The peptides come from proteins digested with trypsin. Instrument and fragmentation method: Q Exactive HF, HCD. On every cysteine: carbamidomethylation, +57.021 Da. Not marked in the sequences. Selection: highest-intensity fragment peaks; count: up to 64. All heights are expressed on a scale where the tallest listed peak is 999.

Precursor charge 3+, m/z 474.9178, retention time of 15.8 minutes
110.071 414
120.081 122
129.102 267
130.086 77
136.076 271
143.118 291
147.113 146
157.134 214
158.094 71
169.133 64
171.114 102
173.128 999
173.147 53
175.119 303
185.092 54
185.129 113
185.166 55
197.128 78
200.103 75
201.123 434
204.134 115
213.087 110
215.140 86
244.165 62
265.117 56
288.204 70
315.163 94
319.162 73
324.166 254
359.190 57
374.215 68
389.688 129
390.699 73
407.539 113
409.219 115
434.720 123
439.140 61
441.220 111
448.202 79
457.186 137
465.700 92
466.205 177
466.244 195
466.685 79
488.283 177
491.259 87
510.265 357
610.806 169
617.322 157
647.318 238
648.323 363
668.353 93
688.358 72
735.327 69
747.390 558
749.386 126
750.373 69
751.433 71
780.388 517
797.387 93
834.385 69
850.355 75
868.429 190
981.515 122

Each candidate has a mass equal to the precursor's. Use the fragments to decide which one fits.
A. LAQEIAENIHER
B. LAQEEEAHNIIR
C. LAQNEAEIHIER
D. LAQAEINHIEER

The answer is A, LAQEIAENIHER. Tally of matched b and y ions: 9 for A, 5 for B, 2 for C and 3 for D.

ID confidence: 0.99
Interpreted peaks: 110.07 [immonium H] | 157.13 [a2] | 158.09 [y1-17] | 175.12 [y1] | 185.13 [b2] | 434.72 [y7^2+] | 441.22 [y3] | 491.26 [y8^2+] | 610.81 [y10-18^2+] | 668.35 [y5] | 797.39 [y6] | 868.43 [y7] | 981.52 [y8]